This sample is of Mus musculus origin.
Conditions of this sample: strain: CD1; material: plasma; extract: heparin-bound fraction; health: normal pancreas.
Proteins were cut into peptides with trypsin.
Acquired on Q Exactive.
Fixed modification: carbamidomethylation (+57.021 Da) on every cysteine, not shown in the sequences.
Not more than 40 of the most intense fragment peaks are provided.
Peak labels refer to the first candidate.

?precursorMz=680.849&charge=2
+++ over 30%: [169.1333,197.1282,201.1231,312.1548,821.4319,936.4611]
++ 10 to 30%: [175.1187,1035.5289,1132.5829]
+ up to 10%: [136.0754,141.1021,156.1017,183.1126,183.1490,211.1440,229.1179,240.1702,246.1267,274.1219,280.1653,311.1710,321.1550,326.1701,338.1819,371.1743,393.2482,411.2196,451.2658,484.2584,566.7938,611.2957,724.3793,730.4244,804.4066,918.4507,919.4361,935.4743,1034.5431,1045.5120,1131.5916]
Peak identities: y1 +R = 175.1187, y2 +Y = 338.1819, y3 +I = 451.2658, y4 +C = 611.2957, y5 +L = 724.3793, y6 +P = 821.4319, y6²⁺ = 411.2196, y7 +N(+0.98) = 936.4611, y8 +V = 1035.5289, y9 +P = 1132.5829, y9²⁺ = 566.7938, b2 +DI = 229.1179, b3 +P = 326.1701, y2-NH3 = 321.1550, y6-NH3 = 804.4066, y7-NH3 = 919.4361, a2 = 201.1231, internal-PV-CO = 169.1333, internal-IP-CO = 183.1490, internal-PV = 197.1282, internal-IP = 211.1440, internal-LC-CO = 246.1267, internal-LC = 274.1219, internal-PVN(+0.98) = 312.1548, internal-PLC = 371.1743, internal-PLCI = 484.2584, imm Y = 136.0754
Interpretation: DIPVN(+0.98)PLCIYR
ID confidence: 0.99
Calculated mass: 1359.6857 Da
Intensity explained: 90%
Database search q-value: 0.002
Protein: Antithrombin-III (Serpinc1, P32261)
Taxon: Mus musculus